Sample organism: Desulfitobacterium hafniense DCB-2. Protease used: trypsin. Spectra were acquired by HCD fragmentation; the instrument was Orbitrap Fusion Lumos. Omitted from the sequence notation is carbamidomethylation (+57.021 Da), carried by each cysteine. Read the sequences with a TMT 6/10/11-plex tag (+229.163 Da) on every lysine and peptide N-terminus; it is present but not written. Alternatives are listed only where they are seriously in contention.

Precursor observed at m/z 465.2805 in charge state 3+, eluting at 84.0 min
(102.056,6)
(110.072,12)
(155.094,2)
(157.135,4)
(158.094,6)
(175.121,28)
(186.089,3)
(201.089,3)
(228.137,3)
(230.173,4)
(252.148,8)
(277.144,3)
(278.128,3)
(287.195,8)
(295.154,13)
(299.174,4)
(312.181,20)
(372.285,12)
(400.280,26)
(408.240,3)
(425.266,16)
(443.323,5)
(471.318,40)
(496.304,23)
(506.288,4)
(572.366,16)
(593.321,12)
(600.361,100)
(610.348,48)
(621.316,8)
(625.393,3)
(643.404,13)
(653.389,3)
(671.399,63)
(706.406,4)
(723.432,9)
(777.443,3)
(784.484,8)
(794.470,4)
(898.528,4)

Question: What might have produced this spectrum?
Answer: GIAEALNAIHR
ID confidence: confident

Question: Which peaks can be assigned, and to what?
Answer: 102.06 -> immonium E, 110.07 -> immonium H, 158.09 -> y1-NH3, 175.12 -> y1, 186.09 -> NA internal, 201.09 -> AE internal, 228.14 -> LN internal, 230.17 -> tag ion, 287.20 -> b1, 295.15 -> y2-NH3, 299.17 -> ALN internal, 312.18 -> y2, 372.29 -> a2, 400.28 -> b2, 408.24 -> y3-NH3, 425.27 -> y3, 443.32 -> a3, 471.32 -> b3, 496.30 -> y4, 572.37 -> a4, 593.32 -> y5-NH3, 600.36 -> b4, 610.35 -> y5, 643.40 -> a5, 653.39 -> b5-H2O, 671.40 -> b5, 706.41 -> y6-NH3, 723.43 -> y6, 777.44 -> y7-NH3, 784.48 -> b6, 794.47 -> y7, 898.53 -> b7